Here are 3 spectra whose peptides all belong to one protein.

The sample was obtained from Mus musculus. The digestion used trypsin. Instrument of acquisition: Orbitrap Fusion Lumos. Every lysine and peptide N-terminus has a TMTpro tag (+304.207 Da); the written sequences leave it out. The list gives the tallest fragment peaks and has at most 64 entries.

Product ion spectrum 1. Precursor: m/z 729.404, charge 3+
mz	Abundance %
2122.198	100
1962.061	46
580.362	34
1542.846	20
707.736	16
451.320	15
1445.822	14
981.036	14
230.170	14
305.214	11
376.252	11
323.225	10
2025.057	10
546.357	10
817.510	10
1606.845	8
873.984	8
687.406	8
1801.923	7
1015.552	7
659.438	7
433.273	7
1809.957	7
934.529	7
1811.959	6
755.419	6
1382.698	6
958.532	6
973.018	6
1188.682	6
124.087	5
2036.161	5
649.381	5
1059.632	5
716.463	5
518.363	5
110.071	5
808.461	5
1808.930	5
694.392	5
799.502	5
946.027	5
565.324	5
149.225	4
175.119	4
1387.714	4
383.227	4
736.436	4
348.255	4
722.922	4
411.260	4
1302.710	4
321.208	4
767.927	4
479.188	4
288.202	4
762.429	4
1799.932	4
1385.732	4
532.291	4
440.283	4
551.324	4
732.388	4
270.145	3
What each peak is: y(1) +K 451.320, y(2) +E 580.362, b(1) +A 376.252, b(2) +G 433.273, b(3) +L 546.357, b(4) +L 659.438, b(5) +G 716.463, b(6) +T 817.510, b(8) +LE 1059.632, b(9) +E 1188.682, b(12) +M(+15.99)RD 1606.845, y(5)-CH4SO 934.529, b(6)-H2O 799.502, b(12)-CH4SO 1542.846, a(1) 348.255, a(3) 518.363, tag ion 305.214
Assignment: AGLLGTLEEM(+15.99)RDEK (0.99)

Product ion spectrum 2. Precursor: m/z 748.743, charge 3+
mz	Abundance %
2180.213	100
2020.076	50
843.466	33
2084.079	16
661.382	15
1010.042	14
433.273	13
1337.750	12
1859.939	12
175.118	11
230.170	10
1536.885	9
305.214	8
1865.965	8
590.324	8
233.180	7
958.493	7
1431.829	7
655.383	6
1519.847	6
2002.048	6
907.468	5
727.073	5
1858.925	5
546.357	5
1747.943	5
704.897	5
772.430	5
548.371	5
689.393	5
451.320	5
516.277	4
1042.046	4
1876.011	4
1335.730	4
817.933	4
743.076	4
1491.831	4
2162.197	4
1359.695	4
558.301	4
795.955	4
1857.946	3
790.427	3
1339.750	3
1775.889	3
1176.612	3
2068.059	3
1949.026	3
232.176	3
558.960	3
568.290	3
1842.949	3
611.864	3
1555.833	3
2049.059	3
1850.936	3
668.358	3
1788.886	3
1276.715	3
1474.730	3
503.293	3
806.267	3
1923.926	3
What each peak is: y(1) +R 175.118, y(4) +QLS 503.293, y(5) +S 590.324, y(6) +V 689.393, y(8) +AM(+15.99) 907.468, b(1) +Q 433.273, b(2) +L 546.357, b(3) +D 661.382, b(4) +E 790.427, b(5)++ +K 611.864, b(6) +D 1337.750, b(7)++ +A 704.897, b(8) +M(+15.99) 1555.833, y(7)-CH4SO 772.430, y(8)-CH4SO 843.466, y(9)-CH4SO 958.493, y(11)-CH4SO 1519.847, y(13)-CH4SO 1747.943, b(8)-CH4SO 1491.831, precursor-NH3+++ 743.076, tag ion 305.214
Assignment: QLDEKDAM(+15.99)VSQLSR (0.99)

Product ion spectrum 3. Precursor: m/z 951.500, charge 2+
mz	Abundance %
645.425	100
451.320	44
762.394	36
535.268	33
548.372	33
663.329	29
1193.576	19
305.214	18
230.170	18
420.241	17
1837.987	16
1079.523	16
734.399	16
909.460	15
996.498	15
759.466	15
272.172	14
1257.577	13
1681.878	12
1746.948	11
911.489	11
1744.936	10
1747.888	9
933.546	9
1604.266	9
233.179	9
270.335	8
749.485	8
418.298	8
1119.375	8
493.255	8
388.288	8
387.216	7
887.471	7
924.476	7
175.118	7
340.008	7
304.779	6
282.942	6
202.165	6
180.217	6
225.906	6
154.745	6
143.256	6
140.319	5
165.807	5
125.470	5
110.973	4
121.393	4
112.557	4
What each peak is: y(1) +K 451.320, y(2) +P 548.372, y(3) +P 645.425, y(4) +N 759.466, b(1) +D 420.241, b(2) +D 535.268, b(3) +Q 663.329, b(4) +V 762.394, b(5) +F 909.460, b(6) +S 996.498, b(8) +M(+15.99)N 1257.577, b(8)-CH4SO 1193.576, a(4) 734.399, tag ion 305.214
Assignment: DDQVFSM(+15.99)NPPK (0.99)

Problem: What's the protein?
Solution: Myosin-4 (Myh4, Q5SX39).